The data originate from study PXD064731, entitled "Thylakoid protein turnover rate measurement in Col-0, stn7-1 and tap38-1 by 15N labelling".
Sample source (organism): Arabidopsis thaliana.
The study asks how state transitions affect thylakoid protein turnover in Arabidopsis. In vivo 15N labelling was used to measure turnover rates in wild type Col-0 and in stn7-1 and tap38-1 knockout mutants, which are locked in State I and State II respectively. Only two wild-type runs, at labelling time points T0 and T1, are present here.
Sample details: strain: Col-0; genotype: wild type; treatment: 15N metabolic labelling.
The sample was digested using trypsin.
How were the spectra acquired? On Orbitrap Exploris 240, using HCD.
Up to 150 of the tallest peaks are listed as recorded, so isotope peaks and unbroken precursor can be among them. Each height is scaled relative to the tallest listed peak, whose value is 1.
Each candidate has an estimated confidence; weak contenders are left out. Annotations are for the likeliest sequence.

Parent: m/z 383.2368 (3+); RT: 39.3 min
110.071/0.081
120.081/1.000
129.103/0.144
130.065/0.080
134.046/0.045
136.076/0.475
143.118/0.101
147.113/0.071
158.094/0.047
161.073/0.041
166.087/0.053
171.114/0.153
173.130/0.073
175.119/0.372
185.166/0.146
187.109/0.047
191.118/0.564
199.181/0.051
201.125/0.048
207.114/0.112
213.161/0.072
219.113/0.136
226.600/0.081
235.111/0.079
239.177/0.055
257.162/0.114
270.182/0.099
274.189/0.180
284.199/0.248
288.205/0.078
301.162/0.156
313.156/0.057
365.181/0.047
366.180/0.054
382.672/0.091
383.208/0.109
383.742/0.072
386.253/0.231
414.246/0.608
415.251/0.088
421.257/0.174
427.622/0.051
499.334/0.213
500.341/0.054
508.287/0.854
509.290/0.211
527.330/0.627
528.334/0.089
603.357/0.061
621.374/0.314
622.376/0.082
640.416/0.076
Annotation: 120.081: immonium F, 143.118: internal GI-CO, 158.094: y1-NH3, 171.114: internal GI, 173.130: internal LS-CO, 175.119: y1, 201.125: internal LS, 257.162: y2-NH3, 274.189: y2, 284.199: internal GIL, 301.162: b3, 386.253: a4, 414.246: b4, 415.251: b4 13C, 421.257: y3, 499.334: a5, 500.341: a5 13C, 508.287: y4, 509.290: y4 13C, 527.330: b5, 528.334: b5 13C, 603.357: y5-H2O, 621.374: y5, 622.376: y5 13C, 640.416: b6
Sequences that fit:
1. RSGILLSFVR 0.99
PTMs: none; Calculated mass: 1146.6873 Da; Error: +1.1 ppm; Explained intensity: 67%; Protein match: Small ribosomal subunit protein uS11c (rps11, P56802); Protein positions: 111-120; Order taken from the database: R1-G3